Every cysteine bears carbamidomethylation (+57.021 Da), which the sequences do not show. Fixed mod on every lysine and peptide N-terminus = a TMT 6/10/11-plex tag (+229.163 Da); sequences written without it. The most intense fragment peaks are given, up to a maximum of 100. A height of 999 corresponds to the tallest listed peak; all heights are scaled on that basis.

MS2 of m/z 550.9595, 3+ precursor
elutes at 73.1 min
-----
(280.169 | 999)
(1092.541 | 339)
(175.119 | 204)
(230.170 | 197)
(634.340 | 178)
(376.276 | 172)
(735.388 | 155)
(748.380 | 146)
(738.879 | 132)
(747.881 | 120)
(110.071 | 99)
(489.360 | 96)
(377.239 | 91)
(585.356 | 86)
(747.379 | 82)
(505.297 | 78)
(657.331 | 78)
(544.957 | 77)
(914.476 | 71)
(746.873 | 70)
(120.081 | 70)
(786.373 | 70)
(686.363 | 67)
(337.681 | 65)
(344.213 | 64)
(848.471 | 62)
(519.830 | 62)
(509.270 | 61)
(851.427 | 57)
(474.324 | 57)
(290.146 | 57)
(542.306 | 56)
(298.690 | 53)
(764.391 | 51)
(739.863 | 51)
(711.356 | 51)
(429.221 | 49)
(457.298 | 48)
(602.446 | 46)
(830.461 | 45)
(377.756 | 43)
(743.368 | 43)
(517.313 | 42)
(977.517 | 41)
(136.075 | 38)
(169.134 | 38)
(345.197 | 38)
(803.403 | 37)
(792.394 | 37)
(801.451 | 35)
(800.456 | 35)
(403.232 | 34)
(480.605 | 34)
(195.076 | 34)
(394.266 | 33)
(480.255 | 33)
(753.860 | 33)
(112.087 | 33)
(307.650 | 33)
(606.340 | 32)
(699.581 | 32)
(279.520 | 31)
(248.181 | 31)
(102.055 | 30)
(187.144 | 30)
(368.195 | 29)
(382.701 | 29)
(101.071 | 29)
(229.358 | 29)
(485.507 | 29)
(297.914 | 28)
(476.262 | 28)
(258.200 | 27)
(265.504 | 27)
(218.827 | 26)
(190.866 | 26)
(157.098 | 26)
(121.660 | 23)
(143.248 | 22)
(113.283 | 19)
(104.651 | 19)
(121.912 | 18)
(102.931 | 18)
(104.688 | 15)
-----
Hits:
* FQETLEDIRDR (almost certain, 99%)
PTMs: only the fixed ones
Elemental formula: C68[13C]4H116N19[15N]O24
Calculated mass: 1649.8576 Da
Intensity explained: 55%
Backbone bonds with an ion: 9 of 10
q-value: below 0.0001
Source protein: Vitellogenin domain-containing protein (APOB, A0ABI7X5H2)
Protein positions: 2507-2517
Observed mass: 1649.857 Da
Residues the ladder does not order: I8-R9
Explained peaks: {"101.07": "Imm-Q", "102.06": "Imm-E", "112.09": "Imm-R-NH3", "120.08": "Imm-F", "175.12": "y1", "230.17": "cleaved tag", "280.17": "y4++", "290.15": "y2", "337.68": "y5++", "377.24": "b1", "429.22": "y3-NH3", "505.30": "b2", "509.27": "y8++", "542.31": "y4-NH3", "544.96": "precursor-H2O+++", "606.34": "a3", "634.34": "b3", "657.33": "y5-NH3", "735.39": "b4", "738.88": "b10++", "786.37": "y6-NH3", "803.40": "y6", "830.46": "b5-H2O", "848.47": "b5", "977.52": "b6", "1092.54": "b7"}

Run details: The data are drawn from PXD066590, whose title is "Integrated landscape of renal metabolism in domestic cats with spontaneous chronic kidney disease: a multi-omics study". The origin of the sample is Felis catus. Recorded for this sample: material: kidney medulla. Proteins were cut into peptides with trypsin. Note that the instrument was Orbitrap Fusion Lumos.